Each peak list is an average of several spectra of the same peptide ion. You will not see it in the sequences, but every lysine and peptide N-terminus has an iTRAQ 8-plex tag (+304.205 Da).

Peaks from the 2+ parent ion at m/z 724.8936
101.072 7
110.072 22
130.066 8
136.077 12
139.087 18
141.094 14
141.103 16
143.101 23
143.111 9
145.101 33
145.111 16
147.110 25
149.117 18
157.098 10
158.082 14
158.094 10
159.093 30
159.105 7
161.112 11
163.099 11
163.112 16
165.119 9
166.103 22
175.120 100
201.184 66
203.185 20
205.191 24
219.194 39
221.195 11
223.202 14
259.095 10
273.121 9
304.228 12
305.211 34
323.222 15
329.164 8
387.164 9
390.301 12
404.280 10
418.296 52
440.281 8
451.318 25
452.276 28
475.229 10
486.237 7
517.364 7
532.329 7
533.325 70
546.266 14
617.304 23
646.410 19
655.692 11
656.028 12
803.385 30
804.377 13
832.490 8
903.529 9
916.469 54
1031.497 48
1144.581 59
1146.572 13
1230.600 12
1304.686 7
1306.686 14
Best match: IDIWAAANDR 99%
Modifications: only the fixed ones
Elemental formula: C57[13C]7H101N18[15N]O19
Calculated mass: 1447.7726 Da
Protein's organism: Escherichia coli
Order not shown by the fragments: A7-D9
Explained peaks:
101.072 7 "unassigned"
110.072 22 "unassigned"
130.066 8 "unassigned"
136.077 12 "unassigned"
139.087 18 "unassigned"
141.094 14 "unassigned"
141.103 16 "unassigned"
143.101 23 "unassigned"
143.111 9 "unassigned"
145.101 33 "unassigned"
145.111 16 "unassigned"
147.110 25 "unassigned"
149.117 18 "unassigned"
157.098 10 "unassigned"
158.082 14 "unassigned"
158.094 10 "y1-17"
159.093 30 "W immonium"
159.105 7 "unassigned"
161.112 11 "unassigned"
163.099 11 "unassigned"
163.112 16 "unassigned"
165.119 9 "unassigned"
166.103 22 "unassigned"
175.120 100 "y1"
201.184 66 "unassigned"
203.185 20 "unassigned"
205.191 24 "unassigned"
219.194 39 "unassigned"
221.195 11 "unassigned"
223.202 14 "unassigned"
259.095 10 "unassigned"
273.121 9 "y2-17"
304.228 12 "unassigned"
305.211 34 "tag ion"
323.222 15 "unassigned"
329.164 8 "int(WAA)"
387.164 9 "y3-17"
390.301 12 "a1"
404.280 10 "unassigned"
418.296 52 "b1"
440.281 8 "unassigned"
451.318 25 "unassigned"
452.276 28 "unassigned"
475.229 10 "y4"
486.237 7 "int(DIWA)"
517.364 7 "unassigned"
532.329 7 "unassigned"
533.325 70 "b2"
546.266 14 "y5"
617.304 23 "y6"
646.410 19 "b3"
655.692 11 "unassigned"
656.028 12 "unassigned"
803.385 30 "y7"
804.377 13 "y7 isotope"
832.490 8 "b4"
903.529 9 "b5"
916.469 54 "y8"
1031.497 48 "y9"
1144.581 59 "unassigned"
1146.572 13 "unassigned"
1230.600 12 "unassigned"
1304.686 7 "unassigned"
1306.686 14 "unassigned"

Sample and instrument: Origin (species): Escherichia coli. Fragmented using HCD.